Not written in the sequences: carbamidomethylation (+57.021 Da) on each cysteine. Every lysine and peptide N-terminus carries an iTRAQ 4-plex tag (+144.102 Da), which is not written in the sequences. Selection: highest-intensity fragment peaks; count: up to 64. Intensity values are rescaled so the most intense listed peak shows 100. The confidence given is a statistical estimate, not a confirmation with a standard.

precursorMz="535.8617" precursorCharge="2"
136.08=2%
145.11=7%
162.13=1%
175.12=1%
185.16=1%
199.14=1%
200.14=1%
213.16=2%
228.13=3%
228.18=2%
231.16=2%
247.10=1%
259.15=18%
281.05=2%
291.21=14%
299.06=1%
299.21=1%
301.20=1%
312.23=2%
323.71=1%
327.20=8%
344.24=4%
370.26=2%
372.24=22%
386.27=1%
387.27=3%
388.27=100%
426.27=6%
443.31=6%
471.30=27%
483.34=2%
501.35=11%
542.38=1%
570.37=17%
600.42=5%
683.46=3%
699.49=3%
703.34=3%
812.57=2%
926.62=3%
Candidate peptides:
#1 NLVVIPK - 0.99
PTMs: only the fixed ones | Chemical formula: C45[13C]6H91N11[15N]2O11 | Mass error: -1.4 ppm | Matched intensity: 86% | Bonds covered: 6 of 6 | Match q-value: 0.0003 | Taxon: Mus musculus | Neutral mass: 1069.709 Da
Labelled peaks: 291.21 [y1 +K]; 388.27 [y2 +P]; 501.35 [y3 +I]; 600.42 [y4 +V]; 699.49 [y5 +V]; 812.57 [y6 +L]; 259.15 [b1 +N]; 372.24 [b2 +L]; 471.30 [b3 +V]; 570.37 [b4 +V]; 683.46 [b5 +I]; 370.26 [y2-H2O]; 483.34 [y3-H2O]; 231.16 [a1]; 344.24 [a2]; 443.31 [a3]; 542.38 [a4]; 185.16 [internal-LV-CO]; 199.14 [internal-VV]; 213.16 [internal-LV]; 312.23 [internal-LVV]; 145.11 [whole tag]

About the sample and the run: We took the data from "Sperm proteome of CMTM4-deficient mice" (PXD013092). The analysed material came from Mus musculus. Digestion enzyme: trypsin. Source instrument: Q Exactive.